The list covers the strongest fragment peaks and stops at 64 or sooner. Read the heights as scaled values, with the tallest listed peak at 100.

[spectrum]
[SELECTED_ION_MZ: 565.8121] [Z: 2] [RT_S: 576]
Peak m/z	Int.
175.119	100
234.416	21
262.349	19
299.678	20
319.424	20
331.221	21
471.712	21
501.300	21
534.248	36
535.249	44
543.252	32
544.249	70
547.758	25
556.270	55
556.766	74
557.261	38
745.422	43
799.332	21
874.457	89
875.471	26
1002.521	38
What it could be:
1. KQEEIAKER 0.99
Modifications: none; Bonds covered: 4 of 8; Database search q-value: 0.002; Protein: Peptide chain release factor 1 (prfA, O67032); Protein positions: 288-296; Taxon: Aquifex aeolicus; Order not fixed by the main ion series: E4-E8
Interpreted peaks:
* 175.119 = y_1+
* 745.422 = y_6+
* 874.457 = y_7+
* 1002.521 = y_8+

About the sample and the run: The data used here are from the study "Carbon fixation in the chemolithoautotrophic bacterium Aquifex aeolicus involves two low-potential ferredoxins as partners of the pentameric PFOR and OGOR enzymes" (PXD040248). Sampled organism(s): Aquifex aeolicus. Sample conditions: strain: VF5; material: cells; medium: SME mineral medium with H2/CO2 and thiosulfate; time: late exponential phase; extract: soluble fraction. Proteins were proteolysed with trypsin. Instrument = Q Exactive; fragmentation = HCD.